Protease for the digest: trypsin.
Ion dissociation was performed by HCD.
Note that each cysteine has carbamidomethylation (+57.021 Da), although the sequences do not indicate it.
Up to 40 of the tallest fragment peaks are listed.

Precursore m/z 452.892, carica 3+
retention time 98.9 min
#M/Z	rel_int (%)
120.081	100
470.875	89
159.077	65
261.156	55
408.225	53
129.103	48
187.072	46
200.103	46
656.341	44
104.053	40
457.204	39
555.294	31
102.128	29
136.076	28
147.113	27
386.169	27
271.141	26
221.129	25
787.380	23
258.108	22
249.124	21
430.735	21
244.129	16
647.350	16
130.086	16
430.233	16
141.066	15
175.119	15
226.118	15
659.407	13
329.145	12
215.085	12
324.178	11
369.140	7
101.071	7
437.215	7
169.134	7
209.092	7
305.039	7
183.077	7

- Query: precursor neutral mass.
  The m/z less the proton mass (1.00728), all multiplied by 3, is 1355.654 Da.

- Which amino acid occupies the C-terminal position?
  The residue is lysine (K).

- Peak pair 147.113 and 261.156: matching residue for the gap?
  The residue mass of asparagine (N) is 114.043, which matches the gap of 114.043.

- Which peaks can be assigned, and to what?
  147.113 [y1 +K] | 261.156 [y2 +N] | 408.225 [y3 +F] | 555.294 [y4 +F] | 656.341 [y5 +T] | 787.380 [y6 +M] | 187.072 [b2 +DA] | 258.108 [b3 +A] | 386.169 [b4 +Q] | 457.204 [b5 +A] | 129.103 [y1-H2O] | 130.086 [y1-NH3] | 244.129 [y2-NH3] | 369.140 [b4-NH3] | 159.077 [a2] | 200.103 [internal-AQ] | 221.129 [internal-TF-CO] | 249.124 [internal-TF] | 271.141 [internal-AAQ] | 101.071 [Q immonium] | 104.053 [M immonium] | 120.081 [F immonium]

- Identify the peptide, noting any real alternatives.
  * DAAQALMTFFNK (confidence 99%)